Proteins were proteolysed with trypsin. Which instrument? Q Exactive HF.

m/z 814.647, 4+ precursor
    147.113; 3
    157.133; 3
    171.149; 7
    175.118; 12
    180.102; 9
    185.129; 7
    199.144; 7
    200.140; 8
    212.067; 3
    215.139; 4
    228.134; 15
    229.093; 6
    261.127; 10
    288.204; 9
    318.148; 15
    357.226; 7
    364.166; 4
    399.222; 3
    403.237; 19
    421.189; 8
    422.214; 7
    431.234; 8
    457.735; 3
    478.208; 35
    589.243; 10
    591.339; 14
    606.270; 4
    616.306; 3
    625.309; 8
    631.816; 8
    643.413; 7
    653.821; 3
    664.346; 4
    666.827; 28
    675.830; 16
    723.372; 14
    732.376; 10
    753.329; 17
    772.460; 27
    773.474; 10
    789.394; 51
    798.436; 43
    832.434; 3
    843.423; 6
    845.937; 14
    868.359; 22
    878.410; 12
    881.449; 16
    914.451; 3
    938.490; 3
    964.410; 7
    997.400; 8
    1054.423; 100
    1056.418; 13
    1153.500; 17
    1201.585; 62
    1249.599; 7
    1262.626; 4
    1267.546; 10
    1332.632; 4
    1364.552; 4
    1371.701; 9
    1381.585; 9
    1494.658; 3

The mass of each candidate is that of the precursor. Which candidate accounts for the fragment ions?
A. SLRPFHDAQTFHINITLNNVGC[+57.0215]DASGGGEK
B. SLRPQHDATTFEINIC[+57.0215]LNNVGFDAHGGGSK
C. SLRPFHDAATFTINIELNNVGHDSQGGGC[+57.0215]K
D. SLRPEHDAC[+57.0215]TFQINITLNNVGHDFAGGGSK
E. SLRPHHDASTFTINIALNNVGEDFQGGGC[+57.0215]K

Final answer: E, SLRPHHDASTFTINIALNNVGEDFQGGGC[+57.0215]K. Matched b and y ions stand at 2 for A, 3 for B, 6 for C, 3 for D and 26 for E.

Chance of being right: 99%
Labelled peaks:
147.113,y1
157.133,int. IA-CO
185.129,int. IA
200.140,int. IN-CO
215.139,int. TI
228.134,int. IN
229.093,int. NN
357.226,b3
364.166,y3
421.189,y4
422.214,b7++
457.735,b8++
478.208,y5
589.243,y6-NH3
591.339,b5
606.270,y6
616.306,b11-H2O++
625.309,b11++
666.827,b12-H2O++
675.830,b12++
723.372,b13-H2O++
732.376,b13++
753.329,y7
789.394,b14++
843.423,b7
845.937,b15++
868.359,y8
881.449,b16++
914.451,b8
997.400,y9
1054.423,y10
1153.500,y11
1249.599,b11
1267.546,y12
1332.632,b12-H2O
1364.552,y13-NH3
1381.585,y13
1494.658,y14